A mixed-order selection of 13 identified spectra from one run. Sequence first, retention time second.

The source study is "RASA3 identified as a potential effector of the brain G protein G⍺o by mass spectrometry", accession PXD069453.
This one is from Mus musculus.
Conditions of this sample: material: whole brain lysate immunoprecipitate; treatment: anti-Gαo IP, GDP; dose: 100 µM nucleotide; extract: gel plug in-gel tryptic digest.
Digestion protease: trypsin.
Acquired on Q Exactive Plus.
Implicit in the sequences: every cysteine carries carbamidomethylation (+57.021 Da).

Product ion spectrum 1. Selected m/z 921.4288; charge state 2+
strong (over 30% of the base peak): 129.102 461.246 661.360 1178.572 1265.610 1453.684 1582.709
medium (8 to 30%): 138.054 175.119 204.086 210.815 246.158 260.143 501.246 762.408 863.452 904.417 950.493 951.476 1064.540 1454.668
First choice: MKEGMSNNSTTSISQAR (very strong, 99%)
Fragment annotation: 175.119 is y1, 246.158 is y2, 260.143 is b2, 461.246 is y4, 661.360 is y6, 762.408 is y7, 863.452 is y8, 950.493 is y9, 1064.540 is y10, 1178.572 is y11, 1265.610 is y12, 1453.684 is y14, 1582.709 is y15
Retention time: 44.0 min

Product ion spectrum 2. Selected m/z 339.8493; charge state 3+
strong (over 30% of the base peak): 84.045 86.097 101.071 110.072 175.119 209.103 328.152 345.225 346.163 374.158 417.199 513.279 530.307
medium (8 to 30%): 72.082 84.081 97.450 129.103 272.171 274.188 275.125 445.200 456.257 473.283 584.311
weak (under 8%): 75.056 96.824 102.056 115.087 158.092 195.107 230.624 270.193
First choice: AHHAAGQAVR (very strong, 99%)
Fragment annotation: 72.082 is immonium V, 84.045 is immonium Q-17, 101.071 is immonium Q, 110.072 is immonium H, 158.092 is y1-17, 175.119 is y1, 209.103 is b2, 274.188 is y2, 275.125 is int HH, 328.152 is b3-18, 345.225 is y3, 346.163 is b3, 417.199 is b4, 456.257 is y4-17, 473.283 is y4, 513.279 is y5-17, 530.307 is y5, 584.311 is y6-17
Retention time: 14.2 min

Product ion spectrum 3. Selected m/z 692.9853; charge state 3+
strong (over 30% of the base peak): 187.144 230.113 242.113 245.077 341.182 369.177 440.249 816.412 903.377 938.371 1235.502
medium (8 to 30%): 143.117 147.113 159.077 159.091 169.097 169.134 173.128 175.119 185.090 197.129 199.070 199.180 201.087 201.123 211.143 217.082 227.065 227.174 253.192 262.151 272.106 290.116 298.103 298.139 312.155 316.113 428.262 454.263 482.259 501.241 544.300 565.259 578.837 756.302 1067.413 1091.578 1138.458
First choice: [Acetyl]-AQVVMSALPAEDEESSESR (very strong, 99%)
Fragment annotation: 159.077 is int SA, 169.097 is int PA, 175.119 is y1, 199.070 is int ES-18, 201.087 is int AE, 211.143 is int LP, 217.082 is int ES, 227.065 is int ED-18, 242.113 is b2, 245.077 is int ED, 262.151 is y2, 272.106 is int MSA-18, 290.116 is int MSA, 298.103 is int AED-18, 298.139 is int PAE, 316.113 is int AED, 341.182 is b3, 440.249 is b4, 565.259 is y5, 938.371 is y8, 1067.413 is y9, 1138.458 is y10, 1235.502 is y11
Retention time: 131.2 min

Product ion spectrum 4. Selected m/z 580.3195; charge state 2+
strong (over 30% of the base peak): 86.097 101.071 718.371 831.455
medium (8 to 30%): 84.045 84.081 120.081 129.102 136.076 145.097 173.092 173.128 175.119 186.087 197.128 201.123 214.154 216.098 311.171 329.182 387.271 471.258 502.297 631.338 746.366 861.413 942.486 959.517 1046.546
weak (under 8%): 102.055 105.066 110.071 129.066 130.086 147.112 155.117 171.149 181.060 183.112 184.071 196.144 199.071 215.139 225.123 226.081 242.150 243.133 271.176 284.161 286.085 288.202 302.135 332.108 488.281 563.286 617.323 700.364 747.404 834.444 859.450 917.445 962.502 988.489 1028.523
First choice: LSQISEDVIR (very strong, 99%)
Fragment annotation: 84.045 is immonium E-18, 86.097 is immonium L/I, 101.071 is immonium Q, 102.055 is immonium E, 173.128 is a2, 175.119 is y1, 183.112 is b2-18, 201.123 is b2, 214.154 is int QI-28, 216.098 is int SQ, 242.150 is int QI, 271.176 is y2-17, 288.202 is y2, 311.171 is b3-18, 329.182 is b3, 332.108 is int SED, 387.271 is y3, 471.258 is y8-18^2, 502.297 is y4, 631.338 is y5, 700.364 is y6-18, 718.371 is y6, 831.455 is y7, 942.486 is y8-17, 959.517 is y8, 1046.546 is y9
Retention time: 81.0 min

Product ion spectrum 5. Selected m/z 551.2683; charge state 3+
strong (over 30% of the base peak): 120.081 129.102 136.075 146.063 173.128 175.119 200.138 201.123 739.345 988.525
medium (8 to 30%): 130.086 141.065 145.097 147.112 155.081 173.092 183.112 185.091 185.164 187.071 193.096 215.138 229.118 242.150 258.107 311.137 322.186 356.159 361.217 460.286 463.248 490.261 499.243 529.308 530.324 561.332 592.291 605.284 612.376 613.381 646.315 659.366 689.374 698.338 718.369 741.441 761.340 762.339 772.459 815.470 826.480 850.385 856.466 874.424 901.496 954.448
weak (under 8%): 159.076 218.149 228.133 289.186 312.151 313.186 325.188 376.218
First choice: ADALQAGASQFESSAAK (very strong, 99%)
Fragment annotation: 120.081 is immonium F, 129.102 is y1-18, 130.086 is y1-17, 145.097 is y3^2, 147.112 is y1, 159.076 is a2, 187.071 is b2, 200.138 is y2-18, 201.123 is y2-17, 218.149 is y2, 258.107 is b3, 289.186 is y3, 313.186 is int ALQ, 376.218 is y4, 463.248 is y5, 499.243 is b5, 592.291 is y6, 698.338 is b8, 850.385 is y8-17, 954.448 is y9
Retention time: 86.0 min

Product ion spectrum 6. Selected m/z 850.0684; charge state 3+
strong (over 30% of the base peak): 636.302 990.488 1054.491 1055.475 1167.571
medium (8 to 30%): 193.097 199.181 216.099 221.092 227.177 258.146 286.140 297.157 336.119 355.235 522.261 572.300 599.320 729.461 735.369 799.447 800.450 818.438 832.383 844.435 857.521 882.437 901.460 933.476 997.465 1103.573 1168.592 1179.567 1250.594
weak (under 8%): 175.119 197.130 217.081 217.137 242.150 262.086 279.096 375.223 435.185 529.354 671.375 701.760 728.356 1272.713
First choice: ILQSSSEVGYDAMLGDFVNM[Oxidation]VEK (very strong, 99%)
Fragment annotation: 193.097 is int GY-28, 199.181 is a2, 216.099 is int QS, 217.081 is int SE, 221.092 is int GY, 227.177 is b2, 242.150 is int LQ, 258.146 is y2-18, 262.086 is int NM[Oxidation], 279.096 is int YD, 286.140 is int EVG, 336.119 is int GYD, 355.235 is b3, 375.223 is y3, 435.185 is int VGYD, 522.261 is y4, 572.300 is y5-64, 636.302 is y5, 671.375 is y6-64, 728.356 is b7-17, 735.369 is y6, 818.438 is y7-64, 844.435 is b8, 882.437 is y7, 901.460 is b9, 990.488 is y9-64, 997.465 is y8, 1054.491 is y9, 1103.573 is y10-64, 1167.571 is y10, 1179.567 is b11, 1250.594 is b12
Retention time: 157.7 min

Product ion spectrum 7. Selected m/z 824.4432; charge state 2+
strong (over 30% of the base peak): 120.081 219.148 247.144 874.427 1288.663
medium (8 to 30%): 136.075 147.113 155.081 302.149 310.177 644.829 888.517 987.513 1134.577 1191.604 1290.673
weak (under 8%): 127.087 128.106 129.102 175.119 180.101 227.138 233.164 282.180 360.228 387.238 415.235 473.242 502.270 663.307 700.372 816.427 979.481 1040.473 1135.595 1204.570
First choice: VFLPGFLSSNLYYK (very strong, 99%)
Fragment annotation: 120.081 is immonium F, 127.087 is int PG-28, 129.102 is y1-18, 136.075 is immonium Y, 147.113 is y1, 155.081 is int PG, 219.148 is a2, 247.144 is b2, 302.149 is int PGF, 310.177 is y2, 360.228 is b3, 415.235 is int FLPG, 473.242 is y3, 644.829 is y11^2, 700.372 is y5, 874.427 is y7, 987.513 is y8, 1134.577 is y9, 1191.604 is y10, 1288.663 is y11
Retention time: 158.2 min

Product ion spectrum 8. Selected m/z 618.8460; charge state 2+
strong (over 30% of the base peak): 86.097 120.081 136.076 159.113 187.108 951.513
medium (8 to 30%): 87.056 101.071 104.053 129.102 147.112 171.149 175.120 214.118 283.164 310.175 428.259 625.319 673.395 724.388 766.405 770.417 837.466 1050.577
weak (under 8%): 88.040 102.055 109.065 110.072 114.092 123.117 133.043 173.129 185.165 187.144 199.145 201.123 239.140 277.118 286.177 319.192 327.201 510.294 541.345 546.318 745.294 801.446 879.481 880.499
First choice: SVVNLVDSIYK (very strong, 99%)
Fragment annotation: 86.097 is immonium L/I, 87.056 is immonium N, 88.040 is immonium D, 129.102 is y1-18, 136.076 is immonium Y, 147.112 is y1, 159.113 is a2, 171.149 is int VV-28, 173.129 is int SI-28, 187.108 is b2, 199.145 is int VV, 201.123 is int SI, 214.118 is int VN, 286.177 is b3, 310.175 is y2, 327.201 is int VNL, 510.294 is y4, 625.319 is y5, 724.388 is y6, 837.466 is y7, 951.513 is y8, 1050.577 is y9
Retention time: 128.7 min

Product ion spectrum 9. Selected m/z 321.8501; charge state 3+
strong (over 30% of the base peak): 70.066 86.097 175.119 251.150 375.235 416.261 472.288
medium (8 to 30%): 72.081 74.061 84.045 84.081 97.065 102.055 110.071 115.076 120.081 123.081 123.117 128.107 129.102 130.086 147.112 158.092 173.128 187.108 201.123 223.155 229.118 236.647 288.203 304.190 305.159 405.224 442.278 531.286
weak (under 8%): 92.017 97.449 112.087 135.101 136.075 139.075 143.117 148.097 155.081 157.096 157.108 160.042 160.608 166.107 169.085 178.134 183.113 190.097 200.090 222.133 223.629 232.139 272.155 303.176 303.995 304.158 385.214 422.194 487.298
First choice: HLPGSPSIR (very strong, 99%)
Fragment annotation: 70.066 is immonium P, 86.097 is immonium L/I, 110.071 is immonium H, 112.087 is immonium R-17, 155.081 is int PG, 157.108 is y1-18, 158.092 is y1-17, 173.128 is int SI-28, 175.119 is y1, 183.113 is int SI-18, 201.123 is int SI, 223.155 is a2, 236.647 is y4^2, 251.150 is b2, 288.203 is y2, 375.235 is y3, 405.224 is b4, 472.288 is y4
Retention time: 47.7 min

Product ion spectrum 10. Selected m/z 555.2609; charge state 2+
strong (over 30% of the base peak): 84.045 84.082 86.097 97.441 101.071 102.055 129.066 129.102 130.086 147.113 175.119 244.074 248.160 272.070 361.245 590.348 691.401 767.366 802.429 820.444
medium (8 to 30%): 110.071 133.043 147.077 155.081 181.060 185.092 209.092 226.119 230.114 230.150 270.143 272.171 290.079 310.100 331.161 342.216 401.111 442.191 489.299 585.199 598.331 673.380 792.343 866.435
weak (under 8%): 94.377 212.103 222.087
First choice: ECETTQITK (very strong, 99%)
Fragment annotation: 84.045 is immonium E-18, 84.082 is immonium K-17, 86.097 is immonium L/I, 101.071 is immonium Q, 102.055 is a1, 129.102 is y1-18, 130.086 is y1-17, 133.043 is immonium C(cam), 147.113 is y1, 212.103 is int TQ-18, 230.114 is int TQ, 230.150 is y2-18, 248.160 is y2, 272.070 is b2-18, 290.079 is b2, 331.161 is int TTQ, 361.245 is y3, 401.111 is b3-18, 489.299 is y4, 590.348 is y5, 673.380 is y6-18, 691.401 is y6, 802.429 is y7-18, 820.444 is y7
Retention time: 31.6 min

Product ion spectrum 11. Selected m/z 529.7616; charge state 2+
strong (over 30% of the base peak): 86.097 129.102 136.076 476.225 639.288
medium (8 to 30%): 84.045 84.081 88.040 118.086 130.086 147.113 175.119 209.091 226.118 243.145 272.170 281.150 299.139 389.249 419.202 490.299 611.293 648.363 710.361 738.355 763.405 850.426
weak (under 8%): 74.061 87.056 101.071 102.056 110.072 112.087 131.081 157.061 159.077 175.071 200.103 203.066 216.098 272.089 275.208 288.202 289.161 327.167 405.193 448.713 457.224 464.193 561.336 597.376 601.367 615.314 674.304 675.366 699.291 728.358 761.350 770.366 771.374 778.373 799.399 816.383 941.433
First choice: NKDKEYYV (strong, 95%)
Fragment annotation: 84.045 is immonium E-18, 84.081 is immonium K-17, 87.056 is a1, 88.040 is immonium D, 102.056 is immonium E, 118.086 is y1, 136.076 is immonium Y, 226.118 is b2-17, 243.145 is b2, 281.150 is y2, 615.314 is b5, 761.350 is b6-17, 778.373 is b6, 816.383 is y6, 941.433 is b7
Retention time: 42.5 min

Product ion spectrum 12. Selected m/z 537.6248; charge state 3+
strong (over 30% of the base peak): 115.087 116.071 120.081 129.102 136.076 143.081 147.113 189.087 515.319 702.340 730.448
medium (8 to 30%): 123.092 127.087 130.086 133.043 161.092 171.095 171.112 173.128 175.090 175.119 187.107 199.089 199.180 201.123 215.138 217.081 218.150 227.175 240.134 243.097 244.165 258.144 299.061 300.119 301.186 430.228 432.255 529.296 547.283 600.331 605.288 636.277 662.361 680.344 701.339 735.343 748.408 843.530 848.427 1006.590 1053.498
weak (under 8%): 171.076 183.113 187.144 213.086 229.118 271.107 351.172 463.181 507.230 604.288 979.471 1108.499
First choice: STVSETYLSKPSIAK (very strong, 99%)
Fragment annotation: 129.102 is y1-18, 130.086 is y1-17, 136.076 is immonium Y, 147.113 is y1, 161.092 is a2, 171.076 is b2-18, 189.087 is b2, 201.123 is y2-17, 218.150 is y2, 515.319 is y5, 662.361 is y12^2, 730.448 is y7, 843.530 is y8, 1006.590 is y9
Retention time: 73.2 min

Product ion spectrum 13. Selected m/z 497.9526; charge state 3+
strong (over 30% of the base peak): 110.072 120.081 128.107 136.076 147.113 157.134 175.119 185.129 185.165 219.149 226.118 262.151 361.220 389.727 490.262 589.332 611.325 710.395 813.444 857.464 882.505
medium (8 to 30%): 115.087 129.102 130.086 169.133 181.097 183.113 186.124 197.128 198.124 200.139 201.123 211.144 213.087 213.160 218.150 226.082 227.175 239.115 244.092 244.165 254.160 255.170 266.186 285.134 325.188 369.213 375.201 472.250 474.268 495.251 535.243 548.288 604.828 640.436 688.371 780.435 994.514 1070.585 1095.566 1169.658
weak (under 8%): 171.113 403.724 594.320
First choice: ALVITHFVHVAER (very strong, 99%)
Fragment annotation: 110.072 is immonium H, 120.081 is immonium F, 157.134 is a2, 175.119 is y1, 185.129 is b2, 266.186 is b3-18, 375.201 is y3, 474.268 is y4, 548.288 is y9^2, 604.828 is y10^2, 611.325 is y5, 710.395 is y6, 857.464 is y7, 994.514 is y8, 1095.566 is y9
Retention time: 100.3 min